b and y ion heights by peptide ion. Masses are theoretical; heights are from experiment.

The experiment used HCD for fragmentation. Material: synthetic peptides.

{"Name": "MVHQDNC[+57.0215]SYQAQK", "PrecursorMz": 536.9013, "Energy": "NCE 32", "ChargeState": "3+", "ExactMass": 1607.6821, "masses": [147.113, 275.171, 346.208, 363.155, 368.175, 474.267, 611.261, 637.330, 724.362, 725.304, 884.393, 885.334], "heights": [0.469, 0.151, 0.605, 0.471, 0.123, 0.592, 0.328, 0.969, 1.000, 0.380, 0.122, 0.117], "assignment": ["y1", "y2", "y3", "b6^2", "b3", "y4", "b5", "y5", "y6", "b6", "y7", "b7"]}

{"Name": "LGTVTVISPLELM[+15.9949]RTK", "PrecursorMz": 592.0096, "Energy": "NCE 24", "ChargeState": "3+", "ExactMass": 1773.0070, "masses": [147.113, 171.113, 272.160, 332.694, 371.229, 404.262, 472.277, 502.284, 545.800, 551.297, 571.345, 602.342, 651.876, 664.381, 684.429, 702.400, 751.934, 771.461, 793.424, 802.458, 830.969, 1003.560, 1090.593, 1203.677], "heights": [0.003, 0.062, 0.105, 0.003, 0.038, 0.004, 0.016, 0.044, 0.077, 0.004, 0.026, 0.256, 0.212, 0.009, 0.003, 1.000, 0.225, 0.003, 0.014, 0.140, 0.265, 0.021, 0.017, 0.008], "assignment": ["y1", "b2", "b3", "y5^2", "b4", "y3", "b5", "y8^2", "y9^2", "y4", "b6", "y10^2", "y11^2", "y5", "b7", "y12^2", "y13^2", "b8", "y6", "y14^2", "y15^2", "y8", "y9", "y10"]}

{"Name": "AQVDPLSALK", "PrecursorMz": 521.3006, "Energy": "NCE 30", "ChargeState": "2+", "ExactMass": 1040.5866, "masses": [147.113, 200.103, 260.197, 299.171, 314.705, 331.234, 372.219, 414.198, 418.266, 485.782, 531.350, 628.403, 711.367, 743.430, 782.404, 842.498, 895.488, 970.557], "heights": [0.043, 0.923, 0.026, 0.082, 0.066, 0.044, 0.015, 0.032, 0.081, 0.019, 0.022, 0.726, 0.003, 0.490, 0.002, 1.000, 0.003, 0.006], "assignment": ["y1", "b2", "y2", "b3", "y6^2", "y3", "y7^2", "b4", "y4", "y9^2", "y5", "y6", "b7", "y7", "b8", "y8", "b9", "y9"]}

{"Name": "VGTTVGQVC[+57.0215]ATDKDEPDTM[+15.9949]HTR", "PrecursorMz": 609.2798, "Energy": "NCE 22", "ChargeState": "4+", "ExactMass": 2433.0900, "masses": [157.097, 258.145, 331.158, 359.193, 437.198, 458.261, 501.719, 597.926, 640.612, 659.619, 692.642, 726.325, 760.007, 766.836, 779.014, 846.851, 887.402, 896.385, 988.925], "heights": [0.061, 0.084, 0.028, 0.062, 0.092, 0.032, 0.064, 0.098, 0.060, 1.000, 0.486, 0.329, 0.209, 0.050, 0.427, 0.127, 0.054, 0.067, 0.095], "assignment": ["b2", "b3", "y5^2", "b4", "y7^2", "b5", "y8^2", "y15^3", "y16^3", "y17^3", "y18^3", "y19^3", "y20^3", "y13^2", "y21^3", "y14^2", "b17^2", "y15^2", "y17^2"]}

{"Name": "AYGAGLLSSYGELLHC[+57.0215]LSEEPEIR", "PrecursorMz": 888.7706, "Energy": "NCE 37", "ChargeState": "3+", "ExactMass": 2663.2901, "masses": [175.119, 235.108, 288.203, 292.129, 363.166, 420.188, 514.298, 533.272, 635.298, 643.341, 691.840, 772.384, 841.414, 859.416, 922.946, 966.462, 972.500, 1009.978, 1066.520, 1132.530, 1269.589, 1382.673, 1495.757, 1624.800, 1681.821, 1844.885], "heights": [0.348, 0.526, 0.739, 0.883, 0.061, 0.051, 1.000, 0.120, 0.303, 0.320, 0.065, 0.175, 0.166, 0.567, 0.058, 0.066, 0.452, 0.101, 0.092, 0.979, 0.943, 0.386, 0.131, 0.057, 0.113, 0.068], "assignment": ["y1", "b2", "y2", "b3", "b4", "b5", "y4", "b6", "y10^2", "y5", "y11^2", "y6", "y14^2", "y7", "y15^2", "y16^2", "y8", "y17^2", "y18^2", "y9", "y10", "y11", "y12", "y13", "y14", "y15"]}

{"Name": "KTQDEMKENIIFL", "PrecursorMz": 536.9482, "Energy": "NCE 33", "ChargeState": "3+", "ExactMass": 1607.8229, "masses": [132.102, 230.150, 279.170, 358.208, 473.235, 495.732, 552.753, 602.278, 609.295, 665.837, 733.319, 739.371, 861.413, 990.456, 1104.499, 1217.583], "heights": [0.656, 0.068, 1.000, 0.052, 0.129, 0.041, 0.276, 0.076, 0.524, 0.106, 0.167, 0.018, 0.055, 0.040, 0.024, 0.021], "assignment": ["y1", "b2", "y2", "b3", "b4", "b8^2", "b9^2", "b5", "b10^2", "b11^2", "b6", "b12^2", "b7", "b8", "b9", "b10"]}